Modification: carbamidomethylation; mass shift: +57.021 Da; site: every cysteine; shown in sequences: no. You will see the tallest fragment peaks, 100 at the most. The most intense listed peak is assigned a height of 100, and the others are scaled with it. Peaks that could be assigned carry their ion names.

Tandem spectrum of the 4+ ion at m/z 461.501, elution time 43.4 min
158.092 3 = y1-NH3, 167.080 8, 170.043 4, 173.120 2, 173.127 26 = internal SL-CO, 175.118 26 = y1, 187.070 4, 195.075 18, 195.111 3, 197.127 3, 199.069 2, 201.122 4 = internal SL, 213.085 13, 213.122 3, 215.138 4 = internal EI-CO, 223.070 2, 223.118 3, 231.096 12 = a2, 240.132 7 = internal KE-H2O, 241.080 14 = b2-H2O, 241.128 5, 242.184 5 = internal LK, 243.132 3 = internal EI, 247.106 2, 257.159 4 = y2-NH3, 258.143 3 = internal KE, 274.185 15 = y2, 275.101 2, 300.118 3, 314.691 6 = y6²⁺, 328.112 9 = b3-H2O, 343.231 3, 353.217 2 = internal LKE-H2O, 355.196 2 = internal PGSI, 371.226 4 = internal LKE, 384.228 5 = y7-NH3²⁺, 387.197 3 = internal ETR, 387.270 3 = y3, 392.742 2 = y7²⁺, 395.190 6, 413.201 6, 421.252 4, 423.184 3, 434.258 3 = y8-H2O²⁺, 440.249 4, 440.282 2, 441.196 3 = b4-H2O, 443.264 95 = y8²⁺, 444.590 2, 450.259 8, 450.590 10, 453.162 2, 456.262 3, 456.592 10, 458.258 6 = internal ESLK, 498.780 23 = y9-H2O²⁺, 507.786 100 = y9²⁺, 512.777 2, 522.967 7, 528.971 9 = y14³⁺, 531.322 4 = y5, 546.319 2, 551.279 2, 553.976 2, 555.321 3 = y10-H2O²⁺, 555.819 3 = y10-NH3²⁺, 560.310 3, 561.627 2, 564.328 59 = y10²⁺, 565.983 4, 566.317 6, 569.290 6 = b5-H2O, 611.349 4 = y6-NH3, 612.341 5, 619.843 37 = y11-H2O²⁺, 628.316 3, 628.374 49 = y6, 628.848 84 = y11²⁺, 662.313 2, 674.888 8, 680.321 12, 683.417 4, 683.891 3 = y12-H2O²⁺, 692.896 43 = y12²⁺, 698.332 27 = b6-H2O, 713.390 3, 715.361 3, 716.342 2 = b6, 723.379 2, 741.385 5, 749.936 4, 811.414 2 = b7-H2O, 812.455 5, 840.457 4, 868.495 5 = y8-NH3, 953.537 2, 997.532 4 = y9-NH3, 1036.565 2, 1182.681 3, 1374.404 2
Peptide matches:
  EESLKEIETRPGSIVR - almost certain
Modifications: none | Elemental formula: C78H135N23O28 | Explained intensity: 75% | Backbone bonds with an ion: 12 of 15 | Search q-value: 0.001 | Precursor neutral mass: 1841.975 Da

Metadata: The protease here was trypsin. Instrument used: Orbitrap Fusion Lumos. Fragmentation used: HCD.